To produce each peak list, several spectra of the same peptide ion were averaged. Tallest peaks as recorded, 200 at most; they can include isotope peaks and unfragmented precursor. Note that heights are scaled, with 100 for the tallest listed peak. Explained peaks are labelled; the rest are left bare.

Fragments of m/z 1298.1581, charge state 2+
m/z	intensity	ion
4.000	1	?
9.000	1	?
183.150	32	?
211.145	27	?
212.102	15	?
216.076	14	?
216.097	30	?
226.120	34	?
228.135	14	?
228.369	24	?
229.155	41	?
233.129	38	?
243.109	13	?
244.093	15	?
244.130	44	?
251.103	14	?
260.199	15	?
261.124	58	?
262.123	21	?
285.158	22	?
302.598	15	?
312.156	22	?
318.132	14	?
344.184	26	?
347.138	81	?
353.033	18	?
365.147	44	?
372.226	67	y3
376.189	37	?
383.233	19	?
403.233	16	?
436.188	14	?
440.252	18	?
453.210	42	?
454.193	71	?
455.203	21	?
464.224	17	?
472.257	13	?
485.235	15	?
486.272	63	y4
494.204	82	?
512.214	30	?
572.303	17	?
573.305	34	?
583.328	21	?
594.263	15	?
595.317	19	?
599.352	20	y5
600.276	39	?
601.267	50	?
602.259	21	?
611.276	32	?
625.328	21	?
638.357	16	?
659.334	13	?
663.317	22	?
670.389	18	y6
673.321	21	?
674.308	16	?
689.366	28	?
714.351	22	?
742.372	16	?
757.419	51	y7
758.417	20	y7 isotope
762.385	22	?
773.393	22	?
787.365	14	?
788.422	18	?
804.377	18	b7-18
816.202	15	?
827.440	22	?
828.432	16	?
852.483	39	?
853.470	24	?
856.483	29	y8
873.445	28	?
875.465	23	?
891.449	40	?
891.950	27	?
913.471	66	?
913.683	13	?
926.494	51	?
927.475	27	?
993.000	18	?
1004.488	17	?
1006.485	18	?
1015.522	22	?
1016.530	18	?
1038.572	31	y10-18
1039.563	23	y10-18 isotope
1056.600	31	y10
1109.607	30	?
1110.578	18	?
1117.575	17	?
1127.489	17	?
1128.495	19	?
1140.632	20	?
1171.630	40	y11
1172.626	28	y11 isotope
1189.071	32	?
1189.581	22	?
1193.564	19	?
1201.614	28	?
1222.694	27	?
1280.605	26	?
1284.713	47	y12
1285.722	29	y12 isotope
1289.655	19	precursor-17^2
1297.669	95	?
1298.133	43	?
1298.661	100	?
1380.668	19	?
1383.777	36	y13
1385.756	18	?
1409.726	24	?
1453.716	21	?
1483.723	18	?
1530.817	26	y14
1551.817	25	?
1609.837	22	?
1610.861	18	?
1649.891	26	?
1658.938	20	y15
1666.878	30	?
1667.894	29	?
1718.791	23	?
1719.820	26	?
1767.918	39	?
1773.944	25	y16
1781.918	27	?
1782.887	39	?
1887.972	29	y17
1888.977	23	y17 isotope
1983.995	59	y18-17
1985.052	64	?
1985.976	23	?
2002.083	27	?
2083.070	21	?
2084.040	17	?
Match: FGQ[+0.9840]NFLNDQFVIDSIVSAINPQK (confidence 60%); else FGQN[+0.9840]FLNDQFVIDSIVSAINPQK (confidence 30%)
The site of the modification is ambiguous.

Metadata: The sample was sourced from Escherichia coli. MS/MS fragmentation: HCD.